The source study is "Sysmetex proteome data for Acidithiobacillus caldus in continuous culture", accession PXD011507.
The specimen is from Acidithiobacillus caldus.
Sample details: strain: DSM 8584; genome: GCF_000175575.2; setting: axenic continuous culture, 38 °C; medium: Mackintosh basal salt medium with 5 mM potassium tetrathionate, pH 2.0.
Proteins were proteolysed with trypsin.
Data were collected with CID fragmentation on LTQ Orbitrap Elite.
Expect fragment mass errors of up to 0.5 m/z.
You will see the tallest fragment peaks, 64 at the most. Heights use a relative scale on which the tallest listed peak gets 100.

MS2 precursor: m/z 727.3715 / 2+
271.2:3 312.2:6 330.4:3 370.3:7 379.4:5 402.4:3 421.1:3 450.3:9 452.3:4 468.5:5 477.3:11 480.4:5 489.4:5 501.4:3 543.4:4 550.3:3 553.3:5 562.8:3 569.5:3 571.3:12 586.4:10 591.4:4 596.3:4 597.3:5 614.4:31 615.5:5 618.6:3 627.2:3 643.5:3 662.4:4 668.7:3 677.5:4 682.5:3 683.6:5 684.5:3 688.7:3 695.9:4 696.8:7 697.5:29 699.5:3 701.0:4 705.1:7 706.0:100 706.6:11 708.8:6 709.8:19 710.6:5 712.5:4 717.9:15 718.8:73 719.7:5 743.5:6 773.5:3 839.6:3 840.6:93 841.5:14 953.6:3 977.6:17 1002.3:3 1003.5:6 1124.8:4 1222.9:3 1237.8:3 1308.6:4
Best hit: [Carbamyl]-GTQFHPGANVGIGR, 0.85
Modified residues: carbamylation on the N-terminus | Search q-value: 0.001 | Protein match: Large ribosomal subunit protein bL27 (rpmA, A0A1E7YK50) | Residues: 42-55 | Species: Acidithiobacillus caldus
Peak assignments:
402.4: y4
501.4: y5
743.5: y8
840.6: y9
977.6: y10
489.4: y10++
1124.8: y11
677.5: y13++
330.4: b3
477.3: b4
614.4: b5
839.6: b8
953.6: b9
312.2: b3-H2O
596.3: b5-H2O
597.3: b5-NH3
586.4: a5
718.8: parent-H2O++
841.5: y9 M+1